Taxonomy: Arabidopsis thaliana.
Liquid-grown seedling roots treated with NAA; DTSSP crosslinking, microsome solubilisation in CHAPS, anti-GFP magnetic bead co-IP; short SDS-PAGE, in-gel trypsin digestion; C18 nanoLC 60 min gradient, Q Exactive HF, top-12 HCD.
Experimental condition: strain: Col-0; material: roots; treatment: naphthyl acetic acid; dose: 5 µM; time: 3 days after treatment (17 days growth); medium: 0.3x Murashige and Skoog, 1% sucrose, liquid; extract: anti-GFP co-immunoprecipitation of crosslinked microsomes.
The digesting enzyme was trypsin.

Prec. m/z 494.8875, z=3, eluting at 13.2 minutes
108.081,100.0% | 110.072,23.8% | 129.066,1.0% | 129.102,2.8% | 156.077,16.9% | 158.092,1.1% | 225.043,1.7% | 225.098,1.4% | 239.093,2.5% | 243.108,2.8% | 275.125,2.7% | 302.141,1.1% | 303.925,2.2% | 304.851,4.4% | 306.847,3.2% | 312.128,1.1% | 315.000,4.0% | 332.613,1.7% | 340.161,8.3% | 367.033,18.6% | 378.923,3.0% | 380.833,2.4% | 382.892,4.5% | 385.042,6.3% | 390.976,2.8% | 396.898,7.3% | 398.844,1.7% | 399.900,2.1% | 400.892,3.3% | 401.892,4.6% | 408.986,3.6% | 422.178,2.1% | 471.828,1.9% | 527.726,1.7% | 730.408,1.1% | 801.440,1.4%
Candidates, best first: {"SSHHHQEQTAPSH": 0.99}
Modifications: none | Formula: C60H87N23O22 | Monoisotopic mass: 1481.6396 Da | Error: +0.7 ppm | Share of listed intensity explained: 23% | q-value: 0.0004 | Precursor neutral mass: 1481.641 Da
Fragment ions: [(110.072, "imm H"), (156.077, "y1"), (225.098, "b4++"), (243.108, "y2"), (312.128, "b3"), (340.161, "y3"), (422.178, "b7++"), (527.726, "b9-H2O++")]